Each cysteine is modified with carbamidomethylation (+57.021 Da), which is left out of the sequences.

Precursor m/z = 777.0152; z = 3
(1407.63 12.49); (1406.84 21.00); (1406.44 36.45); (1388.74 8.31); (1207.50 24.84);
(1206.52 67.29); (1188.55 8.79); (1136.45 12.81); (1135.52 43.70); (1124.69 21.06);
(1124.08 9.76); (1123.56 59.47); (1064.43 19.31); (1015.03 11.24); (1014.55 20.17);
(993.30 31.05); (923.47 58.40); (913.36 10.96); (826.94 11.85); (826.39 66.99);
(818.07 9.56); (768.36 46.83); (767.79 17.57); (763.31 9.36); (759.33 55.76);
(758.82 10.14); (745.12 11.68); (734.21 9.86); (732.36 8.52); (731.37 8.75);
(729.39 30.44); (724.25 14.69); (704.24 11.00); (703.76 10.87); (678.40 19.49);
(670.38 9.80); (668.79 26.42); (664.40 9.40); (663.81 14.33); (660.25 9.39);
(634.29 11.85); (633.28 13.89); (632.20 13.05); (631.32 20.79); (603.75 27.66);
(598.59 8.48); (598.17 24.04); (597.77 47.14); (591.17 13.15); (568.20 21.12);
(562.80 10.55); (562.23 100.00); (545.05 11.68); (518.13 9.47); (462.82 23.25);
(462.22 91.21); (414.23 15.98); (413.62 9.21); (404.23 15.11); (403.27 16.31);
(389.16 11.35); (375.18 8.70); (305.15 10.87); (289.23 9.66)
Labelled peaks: 389.16 [b(4)] | 414.23 [y(4)] | 462.22 [y(9)++] | 562.23 [y(11)++] | 568.20 [b(12)++] | 591.17 [b(6)] | 597.77 [y(12)++] | 603.75 [b(13)++] | 633.28 [y(13)++] | 660.25 [b(7)-H2O or b(14)++] | 668.79 [y(14)++] | 678.40 [b(7)] | 703.76 [b(15)++] | 729.39 [y(7)] | 826.39 [y(8)] | 913.36 [y(19)++] | 923.47 [y(9)] | 993.30 [b(10)] | 1014.55 [y(21)++] | 1064.43 [b(11)] | 1123.56 [y(11)] | 1135.52 [b(12)] | 1136.45 [b(12) iso1] | 1206.52 [b(13)] | 1207.50 [b(13) iso1] | 1406.44 [b(15)]
Likeliest peptide: SDVSDSSPAM(+15.99)AAAP(+15.99)SPPPSMPAAR
Assignment confidence: fairly confident, 90%
Could also be: SDVSDSSPAM(+15.99)AAAPSPPPSM(+15.99)PAAR - doubtful, 10%
Too few site-determining ions to place the modification firmly.
PTMs: oxidation on M10 and oxidation on P14; Theoretical neutral mass: 2328.0362 Da; Mass error: -5.3 ppm; Explained intensity: 62%; Organism: Prymnesium parvum; Precursor neutral mass: 2328.024 Da

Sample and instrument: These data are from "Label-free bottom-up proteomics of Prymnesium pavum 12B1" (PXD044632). Biological source: Prymnesium parvum. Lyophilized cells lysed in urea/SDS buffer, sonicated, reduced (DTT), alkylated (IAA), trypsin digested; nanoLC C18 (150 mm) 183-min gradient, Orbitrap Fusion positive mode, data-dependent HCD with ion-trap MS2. Conditions of this sample: strain: 12B1; material: lyophilized cell pellet; extract: tryptic peptides (urea/SDS lysate). Enzyme: trypsin. Instrument and fragmentation method: Orbitrap Fusion, CID. Low-resolution MS/MS; allow 0.5 m/z on fragment masses.